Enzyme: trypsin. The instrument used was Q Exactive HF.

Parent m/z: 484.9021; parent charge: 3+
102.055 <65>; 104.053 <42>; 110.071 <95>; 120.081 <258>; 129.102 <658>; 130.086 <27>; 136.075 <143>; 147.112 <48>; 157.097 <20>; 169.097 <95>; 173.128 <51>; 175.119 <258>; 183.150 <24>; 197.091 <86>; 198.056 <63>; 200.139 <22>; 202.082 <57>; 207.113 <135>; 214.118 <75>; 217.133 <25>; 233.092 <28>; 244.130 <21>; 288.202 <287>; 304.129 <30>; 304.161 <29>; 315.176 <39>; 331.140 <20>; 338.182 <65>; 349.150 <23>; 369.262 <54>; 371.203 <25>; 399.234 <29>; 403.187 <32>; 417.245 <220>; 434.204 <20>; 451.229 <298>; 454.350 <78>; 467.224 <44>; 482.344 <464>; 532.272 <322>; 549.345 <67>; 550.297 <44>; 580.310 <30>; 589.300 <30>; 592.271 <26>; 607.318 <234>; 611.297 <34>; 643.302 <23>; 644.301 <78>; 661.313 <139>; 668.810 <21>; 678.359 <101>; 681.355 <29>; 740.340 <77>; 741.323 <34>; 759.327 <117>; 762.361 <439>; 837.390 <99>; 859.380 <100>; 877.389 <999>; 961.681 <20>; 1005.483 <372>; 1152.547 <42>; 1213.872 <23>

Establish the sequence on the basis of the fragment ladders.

Given a precursor m/z of 484.9021 and a charge of 3+, the neutral mass equals 1451.684 Da.

Reading the y ions from the C-terminus, with water plus a proton (19.018) as the start:
y1 175.119: +156.101 = R
y2 288.202: +113.083 = L/I
y3 417.245: +129.043 = E
y4 532.272: +115.027 = D
y5 661.313: +129.041 = E
y6 762.361: +101.048 = T
y7 877.389: +115.028 = D
y8 1005.483: +128.094 = K
y9 1152.547: +147.064 = F
Step from the final y ion to the whole peptide (MH+): 300.14 = an unread stretch

Together the steps give [300.14 Da]FKDTEDELR, with each open stretch written as its mass. Each L may be isoleucine.

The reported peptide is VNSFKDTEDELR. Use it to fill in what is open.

The gap of 300.14 is VNS, calculated 300.143.
Peptide mass: 1451.689 Da (calculated).

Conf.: very high
Assigned peaks:
| m/z | ion |
|---|---|
| 175.12 | y1 |
| 288.20 | y2 |
| 417.25 | y3 |
| 532.27 | y4 |
| 661.31 | y5 |
| 762.36 | y6 |
| 877.39 | y7 |
| 1005.48 | y8 |
| 1152.55 | y9 |
| 214.12 | b2 |
| 399.23 | y3-18 |
| 643.30 | y5-18 |
| 859.38 | y7-18 |
| 668.81 | y11-17(2+) |
| 197.09 | b2-17 |
| 202.08 | internal-NS |
| 244.13 | internal-KD |
| 331.14 | internal-NSF-18 |
| 349.15 | internal-NSF |
| 102.06 | immonium E |
| 120.08 | immonium F |